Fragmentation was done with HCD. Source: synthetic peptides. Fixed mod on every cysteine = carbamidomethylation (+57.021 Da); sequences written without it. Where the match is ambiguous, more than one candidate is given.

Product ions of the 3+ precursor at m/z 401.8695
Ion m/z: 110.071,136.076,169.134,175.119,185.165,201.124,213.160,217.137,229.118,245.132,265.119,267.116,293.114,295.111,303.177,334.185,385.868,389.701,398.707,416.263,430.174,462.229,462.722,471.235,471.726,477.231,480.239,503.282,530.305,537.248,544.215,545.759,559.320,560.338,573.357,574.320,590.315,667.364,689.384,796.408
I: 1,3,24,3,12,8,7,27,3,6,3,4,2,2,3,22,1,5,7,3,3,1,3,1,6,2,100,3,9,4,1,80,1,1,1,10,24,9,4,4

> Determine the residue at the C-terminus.
R = arginine.

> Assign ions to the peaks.
| m/z | ion |
|---|---|
| 175.119 | y1 |
| 303.177 | y2 |
| 416.263 | y3 |
| 530.305 | y4 |
| 667.364 | y5 |
| 334.185 | y5^2+ |
| 796.408 | y6 |
| 398.707 | y6^2+ |
| 480.239 | y7^2+ |
| 545.759 | y8^2+ |
| 245.132 | b2 |
| 389.701 | y6-18^2+ |
| 471.235 | y7-18^2+ |
| 471.726 | y7-17^2+ |
| 217.137 | a2 |
| 265.119 | internal-YE-28 |
| 267.116 | internal-MY-28 |
| 293.114 | internal-YE |
| 295.111 | internal-MY |
| 430.174 | internal-YEH |
| 544.215 | internal-YEHN |
| 110.071 | imm H |
| 136.076 | imm Y |

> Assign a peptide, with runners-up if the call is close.
LMYEHNLQR
Chance of being right: 0.99
Alternative assignments: none in contention

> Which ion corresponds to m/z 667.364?
What appears at m/z 667.364 is y5, namely the last 5 residues (HNLQR), charge 1+.

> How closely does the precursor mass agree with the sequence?
Calc. m/z 401.8695, error 0.0 ppm.

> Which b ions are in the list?
b2.

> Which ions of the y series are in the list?
y1, y2, y3, y4, y5, y6, y7 and y8.